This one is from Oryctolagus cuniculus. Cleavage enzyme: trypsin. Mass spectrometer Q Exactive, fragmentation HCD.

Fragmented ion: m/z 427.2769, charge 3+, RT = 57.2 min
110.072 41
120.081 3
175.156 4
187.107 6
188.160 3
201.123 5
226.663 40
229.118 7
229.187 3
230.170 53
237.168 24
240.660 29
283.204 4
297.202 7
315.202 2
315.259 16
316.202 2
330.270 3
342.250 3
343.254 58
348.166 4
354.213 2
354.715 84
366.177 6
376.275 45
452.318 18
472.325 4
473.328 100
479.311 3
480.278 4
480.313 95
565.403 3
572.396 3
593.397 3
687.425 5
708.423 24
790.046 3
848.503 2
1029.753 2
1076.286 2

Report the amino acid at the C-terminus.
K (lysine).

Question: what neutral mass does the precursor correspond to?
First m/z − 1.00728, then × 3: 1278.809 Da.

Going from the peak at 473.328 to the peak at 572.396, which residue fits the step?
Taking the difference yields 99.068, in agreement with valine (V), residue mass 99.068.

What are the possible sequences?
#1 [TMT6plex]-LHIDVPK[TMT6plex]: 99%

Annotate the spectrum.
[(376.275, "y1+"), (473.328, "y2+"), (237.168, "y2++"), (572.396, "y3+"), (687.425, "y4+"), (343.254, "b1+"), (480.313, "b2+"), (240.660, "b2++"), (593.397, "b3+"), (297.202, "b3++"), (708.423, "b4+"), (354.715, "b4++"), (315.259, "a1+"), (452.318, "a2+"), (565.403, "a3+"), (201.123, "int ID-CO"), (229.118, "int ID"), (366.177, "int HID"), (110.072, "immonium H"), (230.170, "cleaved tag")]

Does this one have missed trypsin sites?
Missed sites: 0.